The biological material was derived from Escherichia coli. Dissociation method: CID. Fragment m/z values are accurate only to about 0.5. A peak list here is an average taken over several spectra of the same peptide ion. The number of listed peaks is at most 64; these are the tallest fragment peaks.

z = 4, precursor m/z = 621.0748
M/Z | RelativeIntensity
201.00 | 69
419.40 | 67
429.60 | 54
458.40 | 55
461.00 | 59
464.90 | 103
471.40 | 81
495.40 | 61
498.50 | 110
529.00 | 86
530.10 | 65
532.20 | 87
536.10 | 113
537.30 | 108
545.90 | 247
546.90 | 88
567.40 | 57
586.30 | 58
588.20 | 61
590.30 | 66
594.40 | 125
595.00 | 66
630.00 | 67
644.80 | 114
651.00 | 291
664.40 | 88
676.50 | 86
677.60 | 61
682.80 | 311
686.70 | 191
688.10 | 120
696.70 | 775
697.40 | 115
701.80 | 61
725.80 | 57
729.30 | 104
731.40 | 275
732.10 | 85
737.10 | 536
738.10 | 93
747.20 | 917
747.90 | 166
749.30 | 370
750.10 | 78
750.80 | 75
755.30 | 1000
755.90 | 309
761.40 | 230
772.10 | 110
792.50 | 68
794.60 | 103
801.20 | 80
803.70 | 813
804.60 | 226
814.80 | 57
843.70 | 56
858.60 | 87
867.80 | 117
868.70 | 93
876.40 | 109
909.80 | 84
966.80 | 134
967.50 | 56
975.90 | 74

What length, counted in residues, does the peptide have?
Residue count: 22.

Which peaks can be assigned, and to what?
567.40 [y5] | 664.40 [y6 +P] | 792.50 [y7 +Q] | 461.00 [y8++ +Q] | 464.90 [y12+++] | 498.50 [y13+++ +T] | 803.70 [y14++ +L] | 536.10 [y14+++] | 651.00 [y17+++ +NTE] | 761.40 [y20+++ +AFL] | 201.00 [b2 +AE] | 532.20 [b5 +AFL] | 876.40 [b8 +NTE] | 794.60 [y14-H2O++] | 729.30 [b7-H2O] | 630.00 [b11-H2O++] | 545.90 [y10++ or b10++] | 696.70 [y12++ or b12++] | 747.20 [y13++ or b7]

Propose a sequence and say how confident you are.
  AEAFLNTELTWDGIQQPLLGHK (0.99)

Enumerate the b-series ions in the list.
b2, b5 and b8.